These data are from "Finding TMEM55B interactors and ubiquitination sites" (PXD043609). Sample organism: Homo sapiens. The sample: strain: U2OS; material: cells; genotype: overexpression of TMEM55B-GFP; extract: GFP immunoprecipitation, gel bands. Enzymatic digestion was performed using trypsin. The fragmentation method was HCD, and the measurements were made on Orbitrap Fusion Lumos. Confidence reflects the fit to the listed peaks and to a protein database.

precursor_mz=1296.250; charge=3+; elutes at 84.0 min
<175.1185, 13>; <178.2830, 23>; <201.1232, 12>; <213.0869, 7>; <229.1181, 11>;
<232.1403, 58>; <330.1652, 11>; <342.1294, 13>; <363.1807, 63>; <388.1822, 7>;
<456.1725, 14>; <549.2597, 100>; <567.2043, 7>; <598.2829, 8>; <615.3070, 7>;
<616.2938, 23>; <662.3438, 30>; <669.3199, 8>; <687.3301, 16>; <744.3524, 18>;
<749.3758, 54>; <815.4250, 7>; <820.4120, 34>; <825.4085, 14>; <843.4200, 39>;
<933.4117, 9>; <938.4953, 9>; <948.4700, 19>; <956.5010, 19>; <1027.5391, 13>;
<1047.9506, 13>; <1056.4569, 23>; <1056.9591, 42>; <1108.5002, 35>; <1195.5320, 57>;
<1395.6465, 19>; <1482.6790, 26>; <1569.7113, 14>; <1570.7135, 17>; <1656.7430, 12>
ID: DITSQAAGVLAQSSTSEEPDENSSSVTSC[Carbamidomethyl]QASLWMGR
Posterior probability: 99%
Formula: C157H252N46O65S2
Calculated mass: 3885.7269 Da
Cleavages seen: 23 of 36
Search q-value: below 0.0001
Organism: Homo sapiens
Assignments:
| m/z | ion |
|---|---|
| 175.1185 | y1+ |
| 201.1232 | a2+ |
| 213.0869 | PD internal |
| 229.1181 | b2+ |
| 232.1403 | y2+ |
| 330.1652 | b3+ |
| 342.1294 | EPD internal |
| 363.1807 | y3+ |
| 388.1822 | TSQA internal |
| 456.1725 | PDEN internal |
| 549.2597 | y4+ |
| 616.2938 | b6+ |
| 662.3438 | y5+ |
| 669.3199 | b7-H2O+ |
| 687.3301 | b7+ |
| 744.3524 | b8+ |
| 749.3758 | y6+ |
| 815.4250 | a9+ |
| 820.4120 | y7+ |
| 825.4085 | b9-H2O+ |
| 843.4200 | b9+ |
| 938.4953 | b10-H2O+ |
| 948.4700 | y8+ |
| 956.5010 | b10+ |
| 1027.5391 | b11+ |
| 1047.9506 | y19-NH3++ |
| 1056.4569 | y19++ |
| 1056.9591 | y19++ iso1 |
| 1108.5002 | y9+ |
| 1195.5320 | y10+ |
| 1395.6465 | y12+ |
| 1482.6790 | y13+ |
| 1569.7113 | y14+ |
| 1570.7135 | y14+ iso1 |
| 1656.7430 | y15+ |